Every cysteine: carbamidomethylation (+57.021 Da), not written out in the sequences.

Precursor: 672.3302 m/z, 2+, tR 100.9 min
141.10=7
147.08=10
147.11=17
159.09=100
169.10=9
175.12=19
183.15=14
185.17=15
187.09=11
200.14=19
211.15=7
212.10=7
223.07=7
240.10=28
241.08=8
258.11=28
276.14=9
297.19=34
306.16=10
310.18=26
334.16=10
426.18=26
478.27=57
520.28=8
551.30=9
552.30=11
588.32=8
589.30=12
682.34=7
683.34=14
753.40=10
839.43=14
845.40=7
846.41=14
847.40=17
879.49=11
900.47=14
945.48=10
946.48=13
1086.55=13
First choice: EQWFFQPAKY
Probability: 99%
Competing matches: -
Modifications: none; Molecular formula: C67H86N14O16; Monoisotopic mass: 1342.6346 Da; Precursor error: +8.3 ppm; Matched intensity: 63%; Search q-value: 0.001
What each peak is:
310.18 y2
478.27 y4
753.40 y6
900.47 y7
1086.55 y8
258.11 b2
589.30 y5-NH3
240.10 b2-H2O
241.08 b2-NH3
426.18 b3-H2O
141.10 internal PA-CO
169.10 internal PA
200.14 internal AK
276.14 internal FQ
297.19 internal PAK
306.16 internal WF-CO
334.16 internal WF
159.09 immonium W

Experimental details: The sample material stems from Bombyx mori. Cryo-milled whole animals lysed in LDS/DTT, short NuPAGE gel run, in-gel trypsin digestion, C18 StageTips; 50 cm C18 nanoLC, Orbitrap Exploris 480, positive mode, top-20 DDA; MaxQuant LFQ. Conditions of this sample: material: whole animal; time: egg, freshly laid (white); stage: egg. The peptides result from digestion with trypsin. Instrument: Orbitrap Exploris 480; fragmentation: HCD.